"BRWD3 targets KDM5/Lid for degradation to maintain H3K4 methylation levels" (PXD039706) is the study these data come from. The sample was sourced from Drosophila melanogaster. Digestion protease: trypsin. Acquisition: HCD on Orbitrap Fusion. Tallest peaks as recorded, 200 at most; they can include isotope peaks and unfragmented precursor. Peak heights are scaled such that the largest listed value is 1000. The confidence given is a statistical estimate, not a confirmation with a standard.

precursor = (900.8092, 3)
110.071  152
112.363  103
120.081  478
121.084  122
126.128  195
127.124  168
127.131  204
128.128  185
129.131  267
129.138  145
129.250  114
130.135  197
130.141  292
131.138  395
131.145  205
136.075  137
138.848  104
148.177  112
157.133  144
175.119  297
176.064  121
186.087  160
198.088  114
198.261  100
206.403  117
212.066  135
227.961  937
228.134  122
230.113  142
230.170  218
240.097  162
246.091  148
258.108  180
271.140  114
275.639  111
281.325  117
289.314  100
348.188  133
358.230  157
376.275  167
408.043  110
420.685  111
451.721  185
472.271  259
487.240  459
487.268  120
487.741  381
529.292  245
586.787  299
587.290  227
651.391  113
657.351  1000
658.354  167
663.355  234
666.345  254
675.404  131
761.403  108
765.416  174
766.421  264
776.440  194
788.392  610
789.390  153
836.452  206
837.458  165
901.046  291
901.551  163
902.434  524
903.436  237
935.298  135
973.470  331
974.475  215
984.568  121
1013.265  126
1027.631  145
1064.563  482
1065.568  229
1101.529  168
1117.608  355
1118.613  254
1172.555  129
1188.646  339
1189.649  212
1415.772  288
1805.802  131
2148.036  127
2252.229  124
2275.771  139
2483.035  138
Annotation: 175.119 y1 +R, 663.355 y5, 776.440 y6 +L, 1117.608 y9 +NNL, 1188.646 y10 +A, 1415.772 y12 +NL, 358.230 b1 +[+229.1629]-Q, 472.271 b3 +GG, 529.292 b4 +G, 657.351 b5 +Q, 788.392 b6 +M, 902.434 b7 +N, 973.470 b8 +A, 1101.529 b9 +Q, 186.087 internal GQ, 228.134 internal IN, 246.091 internal MN, 271.140 internal AQA, 120.081 immonium F, 230.170 cleaved tag, 126.128 reporter, 127.124 reporter, 127.131 reporter, 128.128 reporter, 129.131 reporter, 129.138 reporter, 130.135 reporter, 130.141 reporter, 131.138 reporter, 131.145 reporter, 121.084 immonium F isotope, 658.354 b5 isotope, 789.390 b6 isotope, 903.436 b7 isotope, 974.475 b8 isotope, 1118.613 y9 isotope, 1189.649 y10 isotope
Putative peptide: [+229.1629]-QGGGQMNAQAINLANNLLNNLFR (almost certain, 99%)
Calculated monoisotopic mass: 2699.4129 Da | Mass error: -2.6 ppm | Bond coverage: 14 of 22 | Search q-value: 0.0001 | Residues the ladder does not order: A10-I11, N12-L13, N15-L17, N19-F22